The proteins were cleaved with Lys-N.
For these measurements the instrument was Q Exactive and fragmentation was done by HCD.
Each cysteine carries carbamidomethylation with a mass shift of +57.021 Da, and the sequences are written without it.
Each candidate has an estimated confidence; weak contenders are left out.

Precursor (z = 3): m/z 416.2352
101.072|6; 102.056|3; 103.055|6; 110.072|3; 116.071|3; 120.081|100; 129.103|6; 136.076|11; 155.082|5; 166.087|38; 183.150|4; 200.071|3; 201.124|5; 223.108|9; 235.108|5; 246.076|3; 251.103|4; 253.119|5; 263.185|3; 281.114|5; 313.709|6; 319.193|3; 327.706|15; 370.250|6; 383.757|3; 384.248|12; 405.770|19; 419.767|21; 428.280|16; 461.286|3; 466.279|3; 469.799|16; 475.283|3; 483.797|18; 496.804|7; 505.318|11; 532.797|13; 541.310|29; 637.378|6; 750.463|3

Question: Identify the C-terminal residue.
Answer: It is phenylalanine (F).

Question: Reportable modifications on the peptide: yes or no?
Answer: No modification to report.

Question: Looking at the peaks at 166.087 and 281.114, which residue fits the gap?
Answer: gap=115.027; residue=aspartate (D); residue mass=115.027

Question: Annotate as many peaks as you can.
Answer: 101.072 [immonium Q]; 102.056 [immonium E]; 120.081 [immonium F]; 166.087 [y1]; 263.185 [b4++]; 281.114 [y2]; 319.193 [b5-NH3++]; 327.706 [b5++]; 384.248 [b6++]; 419.767 [b7++]; 475.283 [b8-NH3++]; 483.797 [b8++]; 532.797 [b9-NH3++]; 541.310 [b9++]; 637.378 [b5-NH3]; 750.463 [b6-NH3]

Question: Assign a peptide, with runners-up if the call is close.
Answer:
- RLVREIAQDF 99%

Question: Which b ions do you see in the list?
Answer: b4, b5, b6, b7, b8 and b9.

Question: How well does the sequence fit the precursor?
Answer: A theoretical m/z of 416.2349 puts the error at +0.6 ppm.

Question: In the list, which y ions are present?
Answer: y1 and y2.

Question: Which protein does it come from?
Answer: Histone H3 (BOX15_Mlig007297g1, A0A267ER72), residues 84 to 93; it is shared, with other genes numbering 3.